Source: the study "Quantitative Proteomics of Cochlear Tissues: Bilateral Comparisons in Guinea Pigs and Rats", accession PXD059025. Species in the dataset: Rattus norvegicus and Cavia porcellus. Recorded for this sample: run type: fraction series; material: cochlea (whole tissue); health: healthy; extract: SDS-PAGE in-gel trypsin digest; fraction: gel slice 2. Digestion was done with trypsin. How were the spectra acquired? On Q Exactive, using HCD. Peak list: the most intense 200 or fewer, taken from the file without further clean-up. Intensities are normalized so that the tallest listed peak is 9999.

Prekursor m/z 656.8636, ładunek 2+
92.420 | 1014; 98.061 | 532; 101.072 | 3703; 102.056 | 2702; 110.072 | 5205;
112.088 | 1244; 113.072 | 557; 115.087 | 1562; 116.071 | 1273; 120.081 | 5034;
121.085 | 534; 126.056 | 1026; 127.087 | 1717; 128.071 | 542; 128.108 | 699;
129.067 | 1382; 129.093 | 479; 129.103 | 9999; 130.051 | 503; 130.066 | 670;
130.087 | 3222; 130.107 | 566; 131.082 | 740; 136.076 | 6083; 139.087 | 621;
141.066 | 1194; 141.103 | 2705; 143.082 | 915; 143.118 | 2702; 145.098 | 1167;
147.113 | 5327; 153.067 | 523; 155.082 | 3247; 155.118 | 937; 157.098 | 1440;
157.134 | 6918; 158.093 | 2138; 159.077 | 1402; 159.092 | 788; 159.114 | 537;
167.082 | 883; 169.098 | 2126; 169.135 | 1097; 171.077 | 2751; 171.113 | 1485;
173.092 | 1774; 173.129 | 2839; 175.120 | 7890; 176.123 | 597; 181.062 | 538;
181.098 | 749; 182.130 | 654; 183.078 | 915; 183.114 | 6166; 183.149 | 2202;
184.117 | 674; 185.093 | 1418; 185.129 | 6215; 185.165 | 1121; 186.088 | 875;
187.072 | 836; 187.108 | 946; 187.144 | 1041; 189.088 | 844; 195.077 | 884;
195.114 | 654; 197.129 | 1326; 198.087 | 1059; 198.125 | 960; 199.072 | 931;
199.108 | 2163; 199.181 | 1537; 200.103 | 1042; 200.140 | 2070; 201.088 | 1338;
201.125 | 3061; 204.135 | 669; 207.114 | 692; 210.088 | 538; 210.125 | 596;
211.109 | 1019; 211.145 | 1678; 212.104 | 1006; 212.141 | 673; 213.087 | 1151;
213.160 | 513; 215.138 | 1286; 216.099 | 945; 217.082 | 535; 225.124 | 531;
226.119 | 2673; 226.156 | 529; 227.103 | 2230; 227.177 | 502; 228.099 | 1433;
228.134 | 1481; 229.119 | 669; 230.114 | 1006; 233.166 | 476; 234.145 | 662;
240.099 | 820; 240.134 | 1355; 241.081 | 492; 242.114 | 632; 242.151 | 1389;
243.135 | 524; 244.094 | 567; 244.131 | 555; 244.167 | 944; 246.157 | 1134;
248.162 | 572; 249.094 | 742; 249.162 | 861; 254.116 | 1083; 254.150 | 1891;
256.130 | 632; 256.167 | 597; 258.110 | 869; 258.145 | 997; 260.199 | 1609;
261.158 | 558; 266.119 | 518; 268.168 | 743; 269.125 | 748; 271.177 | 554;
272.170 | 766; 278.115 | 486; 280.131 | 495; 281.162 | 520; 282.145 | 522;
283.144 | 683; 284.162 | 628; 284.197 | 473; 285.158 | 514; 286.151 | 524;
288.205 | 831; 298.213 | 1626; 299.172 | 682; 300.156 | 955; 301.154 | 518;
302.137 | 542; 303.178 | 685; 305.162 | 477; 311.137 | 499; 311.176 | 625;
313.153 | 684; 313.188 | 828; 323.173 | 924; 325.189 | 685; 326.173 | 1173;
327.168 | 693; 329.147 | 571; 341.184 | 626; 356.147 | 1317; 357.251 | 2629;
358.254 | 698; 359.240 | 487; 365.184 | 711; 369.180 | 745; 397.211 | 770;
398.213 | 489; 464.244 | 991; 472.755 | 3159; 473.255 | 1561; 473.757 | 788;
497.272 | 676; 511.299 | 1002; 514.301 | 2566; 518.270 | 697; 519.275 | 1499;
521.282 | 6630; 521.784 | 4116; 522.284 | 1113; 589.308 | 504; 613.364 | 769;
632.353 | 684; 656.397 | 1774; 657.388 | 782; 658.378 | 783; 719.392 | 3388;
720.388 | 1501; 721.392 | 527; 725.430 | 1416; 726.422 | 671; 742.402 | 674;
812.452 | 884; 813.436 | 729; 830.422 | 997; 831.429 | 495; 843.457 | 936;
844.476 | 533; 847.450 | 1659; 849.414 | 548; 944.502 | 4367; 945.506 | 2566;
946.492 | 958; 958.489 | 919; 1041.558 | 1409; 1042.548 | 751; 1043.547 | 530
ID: VTAPPQSLC[Carbamidomethyl]ALR
Confidence in the match: secure
Also possible: none in contention
Formula: C56H97N17O17S
Calculated monoisotopic mass: 1311.6969 Da
Error: +12.0 ppm
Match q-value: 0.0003
Precursor neutral mass: 1311.713 Da
Residues the ladder does not order: V1-T2
Peaks accounted for: y1 = 175.120 | y2 = 288.205 | y3 = 359.240 | y4 = 519.275 | y5 = 632.353 | y6 = 719.392 | y7 = 847.450 | y8 = 944.502 | y8++ = 472.755 | y9 = 1041.558 | y9++ = 521.282 | b2 = 201.125 | y1-NH3 = 158.093 | y2-NH3 = 271.177 | y7-NH3 = 830.422 | y8-NH3++ = 464.244 | b2-H2O = 183.114 | b3-H2O = 254.150 | a2 = 173.129 | a3 = 244.167 | int(PQS) = 313.153 | int(PPQ) = 323.173 | imm. Q = 101.072 | imm. R-NH3 = 112.088 | y1 iso1 = 176.123 | b2-H2O iso1 = 184.117 | y8++ iso1 = 473.255 | y8++ iso2 = 473.757 | y9++ iso1 = 521.784 | y9++ iso2 = 522.284 | y7-NH3 iso1 = 831.429 | y8 iso1 = 945.506